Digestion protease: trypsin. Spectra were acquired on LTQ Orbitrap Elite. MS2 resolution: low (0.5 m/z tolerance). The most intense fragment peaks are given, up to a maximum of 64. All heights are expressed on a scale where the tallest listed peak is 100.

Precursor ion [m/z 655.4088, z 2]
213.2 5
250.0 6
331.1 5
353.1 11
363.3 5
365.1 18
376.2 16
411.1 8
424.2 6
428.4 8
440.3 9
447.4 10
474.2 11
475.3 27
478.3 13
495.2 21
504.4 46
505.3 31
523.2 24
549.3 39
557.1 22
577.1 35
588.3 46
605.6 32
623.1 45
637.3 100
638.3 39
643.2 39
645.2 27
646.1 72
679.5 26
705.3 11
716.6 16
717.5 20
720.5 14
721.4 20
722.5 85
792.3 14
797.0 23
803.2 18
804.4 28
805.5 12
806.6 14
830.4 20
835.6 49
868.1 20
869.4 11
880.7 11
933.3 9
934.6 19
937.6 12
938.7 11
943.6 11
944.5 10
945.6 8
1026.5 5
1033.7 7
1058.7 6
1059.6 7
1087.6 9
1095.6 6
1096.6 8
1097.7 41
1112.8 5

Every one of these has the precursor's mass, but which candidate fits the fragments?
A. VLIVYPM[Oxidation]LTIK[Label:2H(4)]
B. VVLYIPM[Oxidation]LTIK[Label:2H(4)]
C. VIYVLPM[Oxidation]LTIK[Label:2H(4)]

C

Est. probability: 0.99
Peaks accounted for:
* 213.2 = b2
* 376.2 = b3
* 447.4 = a4
* 475.3 = b4
* 478.3 = y4
* 549.3 = y9++
* 588.3 = b5
* 646.1 = prec-H2O++
* 722.5 = y6
* 835.6 = y7
* 934.6 = y8
* 1097.7 = y9